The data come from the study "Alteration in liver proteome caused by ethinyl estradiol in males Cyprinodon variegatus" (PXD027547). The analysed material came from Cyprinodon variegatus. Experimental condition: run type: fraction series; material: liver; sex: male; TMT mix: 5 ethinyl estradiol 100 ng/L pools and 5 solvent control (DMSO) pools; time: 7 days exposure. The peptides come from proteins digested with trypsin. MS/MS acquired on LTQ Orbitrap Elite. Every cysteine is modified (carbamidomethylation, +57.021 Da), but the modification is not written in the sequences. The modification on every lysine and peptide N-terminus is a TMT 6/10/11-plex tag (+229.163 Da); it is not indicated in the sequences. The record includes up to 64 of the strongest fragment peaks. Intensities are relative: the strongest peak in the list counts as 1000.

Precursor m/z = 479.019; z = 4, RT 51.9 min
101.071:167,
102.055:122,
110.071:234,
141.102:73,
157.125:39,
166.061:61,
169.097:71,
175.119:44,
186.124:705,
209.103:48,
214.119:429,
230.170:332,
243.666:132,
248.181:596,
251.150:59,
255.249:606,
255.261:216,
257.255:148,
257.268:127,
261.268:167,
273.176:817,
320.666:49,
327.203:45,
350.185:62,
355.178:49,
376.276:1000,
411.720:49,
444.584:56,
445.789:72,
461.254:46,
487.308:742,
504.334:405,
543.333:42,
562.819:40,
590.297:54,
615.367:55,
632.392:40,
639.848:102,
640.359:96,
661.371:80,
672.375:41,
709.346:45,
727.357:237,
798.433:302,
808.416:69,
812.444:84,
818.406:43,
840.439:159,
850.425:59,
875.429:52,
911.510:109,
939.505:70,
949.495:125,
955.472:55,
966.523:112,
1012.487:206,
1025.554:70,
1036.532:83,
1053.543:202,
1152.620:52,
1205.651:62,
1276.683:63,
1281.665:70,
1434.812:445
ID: NVIHASDSVEGAQK
Reliability: 0.90
Calculated mass: 1912.0420 Da; Matched intensity: 34%; Bonds covered: 6 of 13; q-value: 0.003; Taxon: Cyprinodon variegatus; Measured neutral mass: 1912.047 Da; Order not fixed by the main ion series: N1-D7, G11-A12
Fragment ions:
ion	m/z
y1	376.276
y2-NH3	487.308
y2	504.334
intact tag	230.170
H immonium	110.071
b8	1053.543
Q immonium	101.071
b7-NH3	949.495
E immonium	102.055
b7	966.523
b8-NH3	1036.532
a8	1025.554
b10	1281.665
y4-NH3	615.367
b9	1152.620
y4	632.392